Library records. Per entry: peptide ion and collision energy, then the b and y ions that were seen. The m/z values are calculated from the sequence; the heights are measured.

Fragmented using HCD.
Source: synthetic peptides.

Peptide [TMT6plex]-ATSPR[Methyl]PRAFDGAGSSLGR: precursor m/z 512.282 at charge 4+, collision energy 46
175.119 89 y1
232.140 57 y2
301.207 42 b1
337.208 22 b7³⁺
345.224 52 y3
378.732 13 b5²⁺
402.255 47 b2
409.910 6 b9³⁺
432.257 79 y4
448.252 57 b10³⁺
467.260 13 b11³⁺
489.287 63 b3
490.939 6 b12³⁺
509.946 14 b13³⁺
519.289 50 y5
538.956 10 b14³⁺
567.967 6 b15³⁺
576.310 100 y6
614.362 9 b9²⁺
645.831 19 y13²⁺
647.347 21 y7
671.875 10 b10²⁺
704.369 96 y8
819.396 13 y9

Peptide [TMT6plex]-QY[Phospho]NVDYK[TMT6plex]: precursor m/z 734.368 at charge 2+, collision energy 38
358.229 37 b1
376.276 39 y1
539.339 100 y2
601.258 13 b2
654.366 24 y3
715.301 22 b3
753.434 8 y4
814.370 15 b4
867.477 8 y5
929.397 54 b5
1092.460 9 b6
1110.507 12 y6

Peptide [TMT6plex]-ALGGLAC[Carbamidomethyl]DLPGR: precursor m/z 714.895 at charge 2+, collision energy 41
175.119 29 y1
232.140 3 y2
301.207 48 b1
329.193 35 y3
414.291 18 b2
442.277 100 y4
471.313 11 b3
528.334 29 b4
557.304 3 y5
641.418 31 b5
712.456 17 b6
717.335 3 y6
788.372 5 y7
872.486 4 b7
901.456 2 y8
958.477 4 y9
987.513 43 b8
1015.499 12 y10
1100.597 3 b9
1128.583 9 y11

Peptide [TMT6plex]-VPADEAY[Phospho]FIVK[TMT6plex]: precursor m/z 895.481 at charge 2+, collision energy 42
329.239 100 b1
376.276 81 y1
426.291 4 b2
475.344 44 y2
497.328 6 b3
588.428 19 y3
612.355 21 b4
735.497 15 y4
741.398 8 b5
812.435 9 b6
978.526 4 y5
1049.563 3 y6
1055.465 3 b7
1202.533 3 b8
1293.633 1 y8
1461.723 3 y10

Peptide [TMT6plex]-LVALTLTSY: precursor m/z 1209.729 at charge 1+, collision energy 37
182.081 1 y1
269.113 2 y2
343.254 60 b1
442.323 70 b2
513.360 100 b3
626.444 57 b4
727.492 48 b5
840.576 8 b6
941.623 4 b7

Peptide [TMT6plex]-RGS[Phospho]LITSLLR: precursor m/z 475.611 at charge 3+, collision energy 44
175.119 100 y1
193.639 33 b1²⁺
222.150 32 b2²⁺
288.203 14 y2
305.649 14 b3²⁺
386.271 6 b1
401.287 15 y3
418.733 3 b5²⁺
443.293 32 b2
488.319 49 y4
589.367 84 y5
702.451 20 y6
815.535 7 y7

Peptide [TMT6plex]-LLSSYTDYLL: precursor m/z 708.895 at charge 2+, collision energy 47
132.102 5 y1
245.186 11 y2
343.254 100 b1
456.338 62 b2
543.370 60 b3
630.402 78 b4
793.466 14 b5
894.513 7 b6
1009.540 37 b7

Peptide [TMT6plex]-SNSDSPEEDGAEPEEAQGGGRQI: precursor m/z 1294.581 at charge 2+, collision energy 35
317.202 10 b1
431.245 10 b2
518.277 8 b3
530.305 5 y5
587.326 12 y6
633.304 100 b4
715.385 9 y7
720.336 28 b5
786.422 22 y8
915.464 13 y9
946.432 14 b7
1075.474 11 b8
1141.560 66 y11
1190.501 53 b9
1247.522 7 b10
1270.602 10 y12
1318.560 7 b11
1341.639 6 y13
1398.661 50 y14
1447.602 17 b12
1673.698 5 b14
1955.858 8 y19

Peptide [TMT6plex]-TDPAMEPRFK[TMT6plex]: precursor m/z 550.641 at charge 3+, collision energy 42
331.218 12 b1
340.226 2 y3²⁺
376.276 17 y1
388.753 100 y4²⁺
446.245 84 b2
518.794 1 y6²⁺
523.344 22 y2
543.298 7 b3
554.313 2 y7²⁺
564.289 2 b8²⁺
602.839 67 y8²⁺
614.335 28 b4
660.353 2 y9²⁺
745.375 12 b5
776.498 4 y4
874.418 8 b6
1107.618 1 y7
1204.671 1 y8

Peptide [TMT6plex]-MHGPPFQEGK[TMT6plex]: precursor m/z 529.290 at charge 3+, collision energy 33
217.152 2 y2²⁺
249.638 10 b2²⁺
278.149 41 b3²⁺
326.676 92 b4²⁺
345.703 2 y4²⁺
361.211 37 b1
375.202 6 b5²⁺
376.276 20 y1
433.297 67 y2
448.736 32 b6²⁺
467.763 5 y6²⁺
498.270 32 b2
512.765 36 b7²⁺
516.290 35 y7²⁺
544.801 5 y8²⁺
555.291 100 b3
562.340 71 y3
577.287 14 b8²⁺
652.344 6 b4
690.398 43 y4
837.467 18 y5
896.465 9 b6
934.520 27 y6

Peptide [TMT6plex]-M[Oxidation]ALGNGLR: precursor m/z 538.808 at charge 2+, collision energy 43
175.119 100 y1
288.203 2 y2
345.224 3 y3
377.206 5 b1
448.243 6 b2
459.267 4 y4
516.289 15 y5
561.327 6 b3
618.348 3 b4
629.373 15 y6
700.410 44 y7
789.413 6 b6